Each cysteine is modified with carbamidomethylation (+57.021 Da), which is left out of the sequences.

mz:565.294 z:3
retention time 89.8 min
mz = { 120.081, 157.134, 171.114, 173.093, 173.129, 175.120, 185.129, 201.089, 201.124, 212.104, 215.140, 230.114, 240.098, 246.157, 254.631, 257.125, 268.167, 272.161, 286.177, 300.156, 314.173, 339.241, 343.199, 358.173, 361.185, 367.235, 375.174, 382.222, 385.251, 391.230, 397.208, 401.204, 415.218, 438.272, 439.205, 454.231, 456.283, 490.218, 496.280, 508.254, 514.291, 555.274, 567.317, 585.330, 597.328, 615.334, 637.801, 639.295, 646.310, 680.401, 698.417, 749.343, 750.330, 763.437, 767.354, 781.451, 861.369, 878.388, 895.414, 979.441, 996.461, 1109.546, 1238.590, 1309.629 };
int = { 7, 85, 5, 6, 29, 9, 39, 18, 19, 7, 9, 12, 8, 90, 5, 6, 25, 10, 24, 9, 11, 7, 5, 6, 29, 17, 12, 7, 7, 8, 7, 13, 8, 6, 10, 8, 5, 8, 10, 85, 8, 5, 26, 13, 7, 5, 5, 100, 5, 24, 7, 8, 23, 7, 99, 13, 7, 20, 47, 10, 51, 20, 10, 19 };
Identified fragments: 175.120 (y1 +R) | 246.157 (y2 +A) | 361.185 (y3 +D) | 508.254 (y4 +F) | 254.631 (y4²⁺) | 639.295 (y5 +M) | 767.354 (y6 +Q) | 895.414 (y7 +Q) | 996.461 (y8 +T) | 1109.546 (y9 +L) | 555.274 (y9²⁺) | 1238.590 (y10 +E) | 1309.629 (y11 +A) | 185.129 (b2 +AL) | 286.177 (b3 +T) | 385.251 (b4 +V) | 456.283 (b5 +A) | 585.330 (b6 +E) | 698.417 (b7 +L) | 749.343 (y6-H2O) | 750.330 (y6-NH3) | 375.174 (y6-H2O²⁺) | 878.388 (y7-NH3) | 439.205 (y7-H2O²⁺) | 979.441 (y8-NH3) | 490.218 (y8-NH3²⁺) | 646.310 (y11-H2O²⁺) | 268.167 (b3-H2O) | 367.235 (b4-H2O) | 438.272 (b5-H2O) | 567.317 (b6-H2O) | 680.401 (b7-H2O) | 781.451 (b8-H2O) | 157.134 (a2) | 171.114 (internal-VA) | 173.093 (internal-AE-CO) | 173.129 (internal-TV-CO) | 201.089 (internal-AE) | 201.124 (internal-TV) | 212.104 (internal-TQ-H2O) | 215.140 (internal-LT) | 230.114 (internal-TQ) | 257.125 (internal-QQ) | 272.161 (internal-TVA) | 300.156 (internal-VAE) | 314.173 (internal-AEL) | 343.199 (internal-LTQ) | 358.173 (internal-TQQ) | 401.204 (internal-TVAE) | 415.218 (internal-AELT) | 120.081 (imm F)
Best candidate: ALTVAELTQQMFDAR, probability 99%
Calculated mass: 1692.8505 Da
Share of listed intensity explained: 92%
Backbone bonds with an ion: 13 of 14
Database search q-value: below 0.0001
Observed mass: 1692.860 Da
Residues the ladder does not order: A1-L2

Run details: Digest: trypsin. Run on Orbitrap Fusion Lumos, fragmented with HCD.